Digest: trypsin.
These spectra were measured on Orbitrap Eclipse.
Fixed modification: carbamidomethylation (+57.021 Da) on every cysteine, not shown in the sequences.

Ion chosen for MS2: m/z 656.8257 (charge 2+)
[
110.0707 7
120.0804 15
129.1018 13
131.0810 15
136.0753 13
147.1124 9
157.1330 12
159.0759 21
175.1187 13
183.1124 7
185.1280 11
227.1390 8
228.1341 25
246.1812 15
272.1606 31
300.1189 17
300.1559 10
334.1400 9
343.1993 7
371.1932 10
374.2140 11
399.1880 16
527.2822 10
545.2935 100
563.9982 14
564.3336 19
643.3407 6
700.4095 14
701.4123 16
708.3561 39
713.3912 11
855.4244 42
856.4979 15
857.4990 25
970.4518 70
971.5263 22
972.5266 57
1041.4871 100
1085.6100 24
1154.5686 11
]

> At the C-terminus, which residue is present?
Lysine [K].

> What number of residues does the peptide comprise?
Residues: 12.

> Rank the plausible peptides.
{"SAIADFYPSDVK": "99%"}

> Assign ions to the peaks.
F immonium = 120.0804, y1-H2O = 129.1018, a2 = 131.0810, Y immonium = 136.0753, y1 = 147.1124, int. AI-CO = 157.1330, b2 = 159.0759, int. AI = 185.1280, y2 = 246.1812, b3 = 272.1606, int. PSD = 300.1189, int. IAD = 300.1559, int. ADF = 334.1400, b4 = 343.1993, int. AIAD = 371.1932, int. PSDV = 399.1880, y5-H2O = 527.2822, y5 = 545.2935, y6 = 708.3561, y7 = 855.4244, y8 = 970.4518, y9 = 1041.4871, y10 = 1154.5686